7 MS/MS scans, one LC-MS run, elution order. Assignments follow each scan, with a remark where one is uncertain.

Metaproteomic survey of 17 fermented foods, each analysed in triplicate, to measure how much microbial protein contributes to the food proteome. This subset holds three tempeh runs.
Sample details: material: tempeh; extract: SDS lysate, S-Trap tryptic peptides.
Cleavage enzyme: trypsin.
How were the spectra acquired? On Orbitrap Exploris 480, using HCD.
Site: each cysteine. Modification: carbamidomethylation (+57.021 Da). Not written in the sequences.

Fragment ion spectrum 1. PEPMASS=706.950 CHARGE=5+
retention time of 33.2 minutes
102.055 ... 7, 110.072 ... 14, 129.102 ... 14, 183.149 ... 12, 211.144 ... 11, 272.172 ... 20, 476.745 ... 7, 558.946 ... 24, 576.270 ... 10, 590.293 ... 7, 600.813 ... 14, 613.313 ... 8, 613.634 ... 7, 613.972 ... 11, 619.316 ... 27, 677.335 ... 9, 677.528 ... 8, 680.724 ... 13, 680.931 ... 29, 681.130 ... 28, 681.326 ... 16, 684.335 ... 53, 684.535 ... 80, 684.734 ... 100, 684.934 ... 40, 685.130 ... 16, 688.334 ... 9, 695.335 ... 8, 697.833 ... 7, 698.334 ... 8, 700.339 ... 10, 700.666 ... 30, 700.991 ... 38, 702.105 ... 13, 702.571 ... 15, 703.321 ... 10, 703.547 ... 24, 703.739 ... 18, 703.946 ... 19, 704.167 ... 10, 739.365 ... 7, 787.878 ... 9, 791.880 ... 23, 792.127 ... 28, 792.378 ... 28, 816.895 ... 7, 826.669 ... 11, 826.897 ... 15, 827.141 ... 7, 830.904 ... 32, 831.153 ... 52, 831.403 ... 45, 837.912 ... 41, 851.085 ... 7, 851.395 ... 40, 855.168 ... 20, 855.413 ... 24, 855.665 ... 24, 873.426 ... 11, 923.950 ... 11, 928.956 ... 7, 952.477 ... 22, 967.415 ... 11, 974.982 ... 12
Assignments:
952.477  y(8)
476.745  y(8)^2
688.334  y(12)^2
837.912  y(15)^2
558.946  y(15)^3
873.426  y(16)^2
923.950  y(17)^2
211.144  b(2)
792.378  b(16)^2
928.956  b(19)^2
129.102  y(1)-H2O
183.149  a(2)
703.547  precursor-NH3^5
102.055  Imm-E
110.072  Imm-H
Call: LPGVGGGNNNKEHAHTTTAPTTATNHPADQHEKK
Match probability: 60%
Alternatives: none of these [40%]

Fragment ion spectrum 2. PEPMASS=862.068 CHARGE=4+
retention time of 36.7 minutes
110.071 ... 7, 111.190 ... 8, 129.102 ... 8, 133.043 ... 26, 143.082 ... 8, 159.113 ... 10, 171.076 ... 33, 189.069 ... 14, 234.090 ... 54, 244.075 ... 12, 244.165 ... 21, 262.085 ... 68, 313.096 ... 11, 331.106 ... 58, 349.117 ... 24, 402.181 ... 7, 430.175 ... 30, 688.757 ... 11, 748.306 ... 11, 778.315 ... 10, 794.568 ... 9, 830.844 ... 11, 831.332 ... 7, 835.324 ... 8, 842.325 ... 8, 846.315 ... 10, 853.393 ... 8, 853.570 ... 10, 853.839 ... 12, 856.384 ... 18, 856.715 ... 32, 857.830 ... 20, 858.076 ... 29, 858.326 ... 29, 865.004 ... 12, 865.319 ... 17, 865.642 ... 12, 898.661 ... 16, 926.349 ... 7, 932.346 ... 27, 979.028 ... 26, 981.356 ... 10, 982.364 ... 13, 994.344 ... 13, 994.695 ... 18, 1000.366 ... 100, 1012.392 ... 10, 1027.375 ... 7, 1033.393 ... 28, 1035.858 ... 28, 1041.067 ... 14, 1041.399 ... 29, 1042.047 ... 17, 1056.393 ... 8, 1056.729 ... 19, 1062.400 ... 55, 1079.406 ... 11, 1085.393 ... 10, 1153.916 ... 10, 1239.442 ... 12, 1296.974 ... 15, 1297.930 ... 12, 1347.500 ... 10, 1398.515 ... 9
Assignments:
244.165  y(2)
748.306  y(6)
1079.406  y(9)
1239.442  y(10)
688.757  y(11)^2
1035.858  y(17)^2
1085.393  y(18)^2
1153.916  y(19)^2
262.085  b(2)
349.117  b(3)
932.346  b(26)^3
129.102  y(1)-H2O
1062.400  y(9)-NH3
244.075  b(2)-H2O
331.106  b(3)-H2O
430.175  b(4)-H2O
853.839  b(17)-NH3^2
133.043  a(1)
234.090  a(2)
857.830  precursor-NH3^4
110.071  Imm-H
858.076  precursor-NH3^4+i
858.326  precursor-NH3^4+2i
Call: CTSVGM[+15.9949]TTGGGNHVTCSCGEHCGCNPCSCPK
Match probability: 90%
Monoisotopic mass: 3444.2597 Da; Residues the ladder does not order: C1-T2, V4-N12, T15-E20, G23-N25, C27-C29, P30-K31

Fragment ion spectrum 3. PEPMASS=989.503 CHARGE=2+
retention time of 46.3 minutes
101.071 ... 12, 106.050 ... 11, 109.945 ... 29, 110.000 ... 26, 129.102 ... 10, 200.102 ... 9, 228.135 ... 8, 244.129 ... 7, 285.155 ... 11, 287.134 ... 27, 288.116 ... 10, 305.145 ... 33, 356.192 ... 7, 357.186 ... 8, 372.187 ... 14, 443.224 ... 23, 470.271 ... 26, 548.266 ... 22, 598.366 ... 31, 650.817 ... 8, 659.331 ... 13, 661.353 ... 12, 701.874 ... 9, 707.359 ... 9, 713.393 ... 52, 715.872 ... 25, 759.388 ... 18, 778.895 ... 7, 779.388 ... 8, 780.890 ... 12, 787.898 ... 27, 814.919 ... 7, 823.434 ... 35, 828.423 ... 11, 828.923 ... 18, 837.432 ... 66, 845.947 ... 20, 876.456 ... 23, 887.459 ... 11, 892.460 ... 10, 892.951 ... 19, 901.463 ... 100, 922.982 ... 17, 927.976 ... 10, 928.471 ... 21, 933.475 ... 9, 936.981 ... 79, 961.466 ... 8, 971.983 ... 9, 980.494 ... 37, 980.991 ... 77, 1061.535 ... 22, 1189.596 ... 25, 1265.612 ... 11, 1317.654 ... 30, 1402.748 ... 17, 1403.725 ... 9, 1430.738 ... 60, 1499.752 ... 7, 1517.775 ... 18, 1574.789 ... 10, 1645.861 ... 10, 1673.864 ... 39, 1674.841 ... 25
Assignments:
106.050  y(1)
305.145  y(3)
548.266  y(6)
661.353  y(7)
1265.612  y(12)
357.186  b(3)
470.271  b(4)
598.366  b(5)
713.393  b(6)
876.456  b(7)
933.475  b(8)
1061.535  b(9)
1189.596  b(10)
1317.654  b(11)
659.331  b(11)^2
1430.738  b(12)
715.872  b(12)^2
1517.775  b(13)
759.388  b(13)^2
1574.789  b(14)
787.898  b(14)^2
1673.864  b(15)
837.432  b(15)^2
901.463  b(16)^2
936.981  b(17)^2
287.134  y(3)-H2O
288.116  y(3)-NH3
443.224  y(5)-H2O
650.817  b(11)-NH3^2
707.359  b(12)-NH3^2
1499.752  b(13)-H2O
778.895  b(14)-H2O^2
779.388  b(14)-NH3^2
828.423  b(15)-H2O^2
828.923  b(15)-NH3^2
892.460  b(16)-H2O^2
892.951  b(16)-NH3^2
927.976  b(17)-H2O^2
928.471  b(17)-NH3^2
1402.748  a(12)
1645.861  a(15)
980.494  precursor-H2O^2
980.991  precursor-NH3^2
200.102  int QA
228.135  int VQ
244.129  int KD
285.155  int GVQ
356.192  int GVQA
372.187  int SGVQ
101.071  Imm-Q
Call: AREIKDYGQQQISGVQAS
Match probability: 99%
Monoisotopic mass: 1976.9916 Da; Residues the ladder does not order: A1-E3

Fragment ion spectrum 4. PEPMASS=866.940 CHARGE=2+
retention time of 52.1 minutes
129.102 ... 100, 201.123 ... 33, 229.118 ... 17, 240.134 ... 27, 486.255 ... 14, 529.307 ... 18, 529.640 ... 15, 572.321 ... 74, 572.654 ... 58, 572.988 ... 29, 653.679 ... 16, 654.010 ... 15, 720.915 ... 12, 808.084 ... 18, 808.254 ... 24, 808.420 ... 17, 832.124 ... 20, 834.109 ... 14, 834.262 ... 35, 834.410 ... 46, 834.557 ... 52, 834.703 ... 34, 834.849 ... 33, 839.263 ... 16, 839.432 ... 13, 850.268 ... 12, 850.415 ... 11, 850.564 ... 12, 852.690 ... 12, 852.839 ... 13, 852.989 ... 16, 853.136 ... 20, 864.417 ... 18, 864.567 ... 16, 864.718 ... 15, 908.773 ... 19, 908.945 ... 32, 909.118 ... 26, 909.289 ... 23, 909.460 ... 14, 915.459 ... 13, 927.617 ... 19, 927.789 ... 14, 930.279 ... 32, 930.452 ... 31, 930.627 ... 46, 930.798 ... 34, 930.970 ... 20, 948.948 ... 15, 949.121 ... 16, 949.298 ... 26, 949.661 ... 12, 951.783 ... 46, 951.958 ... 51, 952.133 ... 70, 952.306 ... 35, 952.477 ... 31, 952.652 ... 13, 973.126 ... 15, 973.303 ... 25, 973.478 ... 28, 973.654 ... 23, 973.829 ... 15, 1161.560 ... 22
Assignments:
834.410  y(8)
1161.560  y(11)
572.321  b(5)
129.102  y(1)-H2O
240.134  b(2)-NH3
Call: KQLAMPETDVVTGESK
Match probability: 60%
Alternatives: none of these [40%]

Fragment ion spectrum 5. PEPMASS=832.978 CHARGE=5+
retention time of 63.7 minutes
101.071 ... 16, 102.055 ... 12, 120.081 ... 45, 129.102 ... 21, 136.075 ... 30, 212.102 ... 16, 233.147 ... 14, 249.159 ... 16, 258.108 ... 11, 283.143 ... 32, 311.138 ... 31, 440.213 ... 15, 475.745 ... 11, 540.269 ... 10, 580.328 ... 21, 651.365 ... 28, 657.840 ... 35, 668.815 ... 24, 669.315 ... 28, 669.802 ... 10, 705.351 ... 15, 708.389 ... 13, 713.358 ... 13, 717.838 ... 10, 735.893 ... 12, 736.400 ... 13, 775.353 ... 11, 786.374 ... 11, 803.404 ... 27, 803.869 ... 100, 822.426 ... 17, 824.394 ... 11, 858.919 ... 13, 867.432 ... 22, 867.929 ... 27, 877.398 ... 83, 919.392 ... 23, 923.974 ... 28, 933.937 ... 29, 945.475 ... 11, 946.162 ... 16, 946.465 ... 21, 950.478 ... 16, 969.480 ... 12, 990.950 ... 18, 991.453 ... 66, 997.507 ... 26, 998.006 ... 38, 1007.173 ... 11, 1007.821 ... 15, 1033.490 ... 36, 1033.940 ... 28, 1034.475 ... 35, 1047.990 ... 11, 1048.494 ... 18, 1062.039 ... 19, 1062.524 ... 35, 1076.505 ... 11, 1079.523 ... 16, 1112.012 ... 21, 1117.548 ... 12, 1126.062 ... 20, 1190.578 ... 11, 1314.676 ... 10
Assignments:
717.838  y(12)^2
775.353  y(13)^2
803.869  y(14)^2
877.398  y(15)^2
933.937  y(16)^2
991.453  y(17)^2
1047.990  y(18)^2
669.315  b(8)
1033.940  b(22)^2
212.102  b(3)-H2O
440.213  int PAEAA
102.055  Imm-E
120.081  Imm-F
1048.494  y(18)^2+i
Call: ASAPAEAAPAKPDASAAEDDDDLDLFGDETEEDKKAAEER
Match probability: 60%
Alternatives: none of these [40%]
Probable second peptide in the scan: RFYLAGNQEQEFLQYQPQKQQGGTQSQK (4+, m/z 833.16): y(7) 705.351, b(7) 822.426, b(8) 950.478, b(9) 1079.523, y(12) 1314.676

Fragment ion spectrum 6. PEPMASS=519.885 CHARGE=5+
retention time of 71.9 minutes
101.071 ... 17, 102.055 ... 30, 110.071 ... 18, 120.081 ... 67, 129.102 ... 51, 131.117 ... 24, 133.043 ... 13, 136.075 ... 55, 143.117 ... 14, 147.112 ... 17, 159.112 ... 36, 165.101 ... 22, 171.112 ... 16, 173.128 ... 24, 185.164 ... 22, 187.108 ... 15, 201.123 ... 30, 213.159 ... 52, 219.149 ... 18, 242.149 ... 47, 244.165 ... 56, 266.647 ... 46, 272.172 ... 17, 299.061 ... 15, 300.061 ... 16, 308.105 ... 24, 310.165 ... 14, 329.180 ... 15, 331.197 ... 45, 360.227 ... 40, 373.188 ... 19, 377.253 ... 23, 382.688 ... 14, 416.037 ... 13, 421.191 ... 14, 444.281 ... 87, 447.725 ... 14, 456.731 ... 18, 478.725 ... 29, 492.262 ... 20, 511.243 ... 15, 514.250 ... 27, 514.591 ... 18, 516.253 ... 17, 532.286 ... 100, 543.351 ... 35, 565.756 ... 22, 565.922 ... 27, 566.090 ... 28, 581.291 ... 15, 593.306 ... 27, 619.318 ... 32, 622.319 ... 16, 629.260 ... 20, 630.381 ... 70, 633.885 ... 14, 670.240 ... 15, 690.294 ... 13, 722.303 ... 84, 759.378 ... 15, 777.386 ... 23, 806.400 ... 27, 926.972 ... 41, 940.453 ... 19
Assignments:
147.112  y(1)
244.165  y(2)
331.197  y(3)
444.281  y(4)
543.351  y(5)
630.381  y(6)
242.149  b(2)
329.180  b(3)
926.972  b(17)^2
129.102  y(1)-H2O
101.071  Imm-Q
102.055  Imm-E
Call: LQSPDDERKQIVTVEGGLSVISPK
Match probability: 90%
Monoisotopic mass: 2594.3915 Da; Residues the ladder does not order: L1-Q2, P4-G17

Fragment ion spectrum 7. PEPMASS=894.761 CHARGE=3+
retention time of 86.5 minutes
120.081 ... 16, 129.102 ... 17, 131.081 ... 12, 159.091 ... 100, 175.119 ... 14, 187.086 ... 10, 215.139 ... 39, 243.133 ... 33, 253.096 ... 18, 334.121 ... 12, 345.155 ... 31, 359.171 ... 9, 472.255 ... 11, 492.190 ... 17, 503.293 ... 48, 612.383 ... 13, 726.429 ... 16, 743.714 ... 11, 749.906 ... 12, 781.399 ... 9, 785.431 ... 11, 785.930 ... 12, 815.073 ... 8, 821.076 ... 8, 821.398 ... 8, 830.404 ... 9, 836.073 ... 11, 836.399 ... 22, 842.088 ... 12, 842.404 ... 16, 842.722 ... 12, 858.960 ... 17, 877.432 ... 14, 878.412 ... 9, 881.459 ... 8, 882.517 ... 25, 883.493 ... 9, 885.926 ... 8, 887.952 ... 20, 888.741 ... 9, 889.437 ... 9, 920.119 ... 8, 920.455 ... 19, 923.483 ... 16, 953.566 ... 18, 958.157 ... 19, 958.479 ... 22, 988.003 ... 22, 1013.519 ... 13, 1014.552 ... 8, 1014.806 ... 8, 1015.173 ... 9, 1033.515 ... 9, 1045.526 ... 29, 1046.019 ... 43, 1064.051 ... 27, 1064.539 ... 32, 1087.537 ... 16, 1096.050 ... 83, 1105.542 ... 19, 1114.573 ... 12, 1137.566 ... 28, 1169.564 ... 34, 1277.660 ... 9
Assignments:
175.119  y(1)
612.383  y(5)
726.429  y(6)
882.517  y(8)
953.566  y(9)
749.906  y(13)^2
785.431  y(14)^2
858.960  y(15)^2
923.483  y(16)^2
988.003  y(17)^2
1045.526  y(18)^2
1096.050  y(19)^2
1169.564  y(20)^2
345.155  b(3)
492.190  b(4)
1013.519  y(18)-CH4SO^2
1064.051  y(19)-CH4SO^2
1087.537  y(19)-NH3^2
1137.566  y(20)-CH4SO^2
131.081  a(2)
334.121  int WM[+15.9949]
120.081  Imm-F
159.091  Imm-W
785.930  y(14)^2+i
1046.019  y(18)^2+i
Call: SAWM[+15.9949]TDEEFAREM[+15.9949]LAGVNPNLIR
Match probability: 99%
Monoisotopic mass: 2681.2578 Da; Residues the ladder does not order: S1-W3, R11-L14, G16-V17, P19-I22